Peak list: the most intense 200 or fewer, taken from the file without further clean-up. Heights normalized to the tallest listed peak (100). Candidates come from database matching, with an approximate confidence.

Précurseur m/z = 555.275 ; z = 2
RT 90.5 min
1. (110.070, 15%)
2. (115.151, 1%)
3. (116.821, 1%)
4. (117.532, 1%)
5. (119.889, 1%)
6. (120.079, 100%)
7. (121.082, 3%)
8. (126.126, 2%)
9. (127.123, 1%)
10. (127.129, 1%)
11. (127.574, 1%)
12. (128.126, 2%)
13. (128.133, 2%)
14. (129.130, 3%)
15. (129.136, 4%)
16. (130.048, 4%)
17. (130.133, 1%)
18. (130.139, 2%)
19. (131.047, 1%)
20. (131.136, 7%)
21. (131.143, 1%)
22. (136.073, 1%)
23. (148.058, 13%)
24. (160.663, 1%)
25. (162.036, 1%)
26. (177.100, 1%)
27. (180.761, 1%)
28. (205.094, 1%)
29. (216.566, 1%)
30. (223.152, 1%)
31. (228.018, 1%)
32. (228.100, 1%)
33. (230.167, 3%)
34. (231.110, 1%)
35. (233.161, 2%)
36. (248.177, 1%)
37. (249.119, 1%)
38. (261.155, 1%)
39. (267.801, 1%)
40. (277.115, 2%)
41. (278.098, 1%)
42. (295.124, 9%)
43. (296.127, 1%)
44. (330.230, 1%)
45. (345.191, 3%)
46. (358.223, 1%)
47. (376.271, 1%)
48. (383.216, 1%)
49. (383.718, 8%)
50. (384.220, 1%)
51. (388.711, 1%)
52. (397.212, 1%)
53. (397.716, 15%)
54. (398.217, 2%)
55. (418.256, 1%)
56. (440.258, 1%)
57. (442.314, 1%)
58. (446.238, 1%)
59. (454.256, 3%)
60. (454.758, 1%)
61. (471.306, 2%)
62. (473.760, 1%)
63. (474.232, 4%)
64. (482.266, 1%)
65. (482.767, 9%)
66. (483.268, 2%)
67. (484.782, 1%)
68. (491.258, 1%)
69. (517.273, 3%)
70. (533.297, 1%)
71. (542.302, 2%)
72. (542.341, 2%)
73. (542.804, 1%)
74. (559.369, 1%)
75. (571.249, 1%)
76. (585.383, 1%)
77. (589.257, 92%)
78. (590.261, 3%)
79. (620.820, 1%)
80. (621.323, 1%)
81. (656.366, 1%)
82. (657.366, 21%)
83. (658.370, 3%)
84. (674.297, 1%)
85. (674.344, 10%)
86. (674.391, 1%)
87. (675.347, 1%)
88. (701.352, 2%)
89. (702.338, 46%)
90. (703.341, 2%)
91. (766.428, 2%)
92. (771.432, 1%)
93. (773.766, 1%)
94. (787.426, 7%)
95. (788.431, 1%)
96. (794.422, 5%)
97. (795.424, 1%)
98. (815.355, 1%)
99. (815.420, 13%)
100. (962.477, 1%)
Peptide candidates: {"[TMT6plex]-DEDLLFE": "near certain, 99%"}
Molecular formula: C47[13C]4H77N8[15N]O18
Calculated mass: 1108.5491 Da
Share of listed intensity explained: 74%
Bonds covered: 6 of 6
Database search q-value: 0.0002
Observed mass: 1108.535 Da
Stretches of unproven order: none
Fragment matches: 120.079 -> Imm-F | 121.082 -> Imm-F M+1 | 126.126 -> reporter | 127.123 -> reporter | 127.129 -> reporter | 128.126 -> reporter | 128.133 -> reporter | 129.130 -> reporter | 129.136 -> reporter | 130.048 -> y1-H2O | 130.133 -> reporter | 130.139 -> reporter | 131.136 -> reporter | 131.143 -> reporter | 148.058 -> y1 | 230.167 -> whole tag | 233.161 -> int. LF-CO | 261.155 -> int. LF | 277.115 -> y2-H2O | 295.124 -> y2 | 296.127 -> y2 M+1 | 345.191 -> b1 | 446.238 -> a2 | 474.232 -> b2 | 571.249 -> b3-H2O | 589.257 -> b3 | 590.261 -> b3 M+1 | 674.344 -> a4 | 675.347 -> a4 M+1 | 702.338 -> b4 | 703.341 -> b4 M+1 | 787.426 -> a5 | 788.431 -> a5 M+1 | 815.420 -> b5

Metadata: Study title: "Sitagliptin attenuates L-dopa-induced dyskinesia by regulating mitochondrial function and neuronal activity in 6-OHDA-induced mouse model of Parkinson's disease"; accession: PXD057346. Sample from Mus musculus. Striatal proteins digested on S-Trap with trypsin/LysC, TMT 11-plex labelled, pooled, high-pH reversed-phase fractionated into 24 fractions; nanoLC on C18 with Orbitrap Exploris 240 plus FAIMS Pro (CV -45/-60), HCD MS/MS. Conditions of this sample: run type: fraction series; material: striatum; mixed conditions: vehicle + L-dopa and sitagliptin + L-dopa; fraction: fraction 07. Cleavage enzyme: trypsin. Instrument and fragmentation method: Orbitrap Exploris 240, HCD.